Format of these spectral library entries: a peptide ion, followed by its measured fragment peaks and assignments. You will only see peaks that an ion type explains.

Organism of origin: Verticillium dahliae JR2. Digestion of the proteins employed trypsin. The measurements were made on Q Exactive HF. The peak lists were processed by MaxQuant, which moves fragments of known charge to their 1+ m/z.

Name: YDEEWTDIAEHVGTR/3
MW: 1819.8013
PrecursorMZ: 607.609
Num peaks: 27
136.08 999 imm. Y
159.09 354 imm. W
175.12 137 y1
201.12 258 internal DI-CO
217.08 129 internal TD
229.12 179 internal DI
245.08 150 internal DE
251.10 416 a2
279.10 460 b2
285.16 36 y5++
288.13 83 internal WT
333.19 238 y3
374.12 138 internal DEE
385.20 97 y7++
403.16 92 internal WTD
408.14 83 b3
432.26 161 y4
441.74 36 y8++
499.26 43 y9++
569.31 319 y5
634.31 86 y11-NH3++
698.35 288 y6
769.40 634 y7
882.48 180 y8
997.50 332 y9
1098.55 591 y10
1284.64 161 y11
Posterior probability: 0.99

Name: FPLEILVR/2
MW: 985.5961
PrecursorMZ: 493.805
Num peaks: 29
70.07 735 imm. P
72.08 43 imm. V
84.04 15 imm. E-H2O
86.10 270 imm. L/I
120.08 722 imm. F
158.09 32 y1-NH3
175.12 227 y1
183.15 545 internal PL-CO
211.14 286 internal PL
215.14 47 internal LE-CO
217.13 342 a2
227.17 10 internal IL
243.13 58 internal LE
245.13 250 b2
257.16 40 y2-NH3
274.19 72 y2
340.19 155 internal PLE
356.22 41 internal LEI
358.21 46 b3
370.24 29 y3-NH3
387.27 199 y3
411.27 14 y7-H2O++
453.27 40 internal PLEI
487.26 38 b4
500.36 415 y4
611.39 33 y5-H2O
629.40 999 y5
742.48 964 y6
839.53 910 y7
Posterior probability: 0.99

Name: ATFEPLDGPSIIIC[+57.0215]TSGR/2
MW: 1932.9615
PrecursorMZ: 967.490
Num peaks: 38
145.10 13 a2
155.08 18 b2-H2O
173.09 21 b2
175.12 14 y1
183.15 89 internal PL-CO
211.14 45 internal PL
221.13 20 internal TF-CO
232.14 14 y2
249.12 54 internal TF
277.12 140 internal FE
302.15 243 b3-H2O
319.17 32 y3
320.16 35 b3
326.17 153 internal PLD
374.17 23 internal FEP
378.17 28 internal TFE
383.19 38 internal PLDG
420.22 44 y4
421.21 48 a4
431.19 26 b4-H2O
449.20 61 b4
546.25 10 b5
552.29 12 y10++
580.25 148 y5
659.33 11 b6
693.34 155 y6
756.36 11 b7-H2O
806.42 197 y7
831.39 11 b8
919.50 43 y8
1006.54 22 y9
1103.59 236 y10
1160.61 500 y11
1275.64 300 y12
1388.72 83 y13
1467.77 102 y14-H2O
1485.77 999 y14
1614.81 23 y15
Posterior probability: 0.99